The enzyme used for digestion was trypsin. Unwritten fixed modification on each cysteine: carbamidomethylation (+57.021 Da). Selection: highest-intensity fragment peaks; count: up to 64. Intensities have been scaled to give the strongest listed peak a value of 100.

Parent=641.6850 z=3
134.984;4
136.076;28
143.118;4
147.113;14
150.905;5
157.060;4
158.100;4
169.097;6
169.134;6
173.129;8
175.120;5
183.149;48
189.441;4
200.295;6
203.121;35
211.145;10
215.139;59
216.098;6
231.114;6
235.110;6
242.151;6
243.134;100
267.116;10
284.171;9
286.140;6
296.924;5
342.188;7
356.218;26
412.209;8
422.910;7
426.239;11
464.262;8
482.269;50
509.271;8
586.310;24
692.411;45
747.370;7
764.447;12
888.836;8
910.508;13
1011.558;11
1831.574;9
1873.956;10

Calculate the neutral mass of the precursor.
Take the m/z, subtract 1.00728, multiply what remains by 3, and you get 1922.033 Da.

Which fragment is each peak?
147.113 y1 +K, 284.171 y2 +H, 482.269 y4 +PT, 692.411 y6 +PL, 910.508 y8 +FA, 1011.558 y9 +T, 243.134 b2 +IE, 356.218 b3 +I, 464.262 y4-H2O, 215.139 a2, 169.097 internal AP, 183.149 internal PI-CO, 211.145 internal PI, 216.098 internal SQ, 342.188 internal IMP, 426.239 internal PISQ

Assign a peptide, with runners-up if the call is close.
IEIMPISQTFAPLPTHK
Probability: 99%

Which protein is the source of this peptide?
NADP-dependent 3-hydroxy acid dehydrogenaseYdfG (ydfG, A0AAD1G4C8, Helicobacter pylori), residues 232 to 248 (not unique: other genes encoding it, 13).

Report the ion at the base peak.
Peak m/z 243.134 -> b2: the first 2 residues (IE), charge 1+.

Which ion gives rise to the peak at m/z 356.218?
You are looking at b3 at m/z 356.218, which corresponds to the first 3 residues (IEI), charge 1+.

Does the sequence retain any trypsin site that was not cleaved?
Missed sites: 0.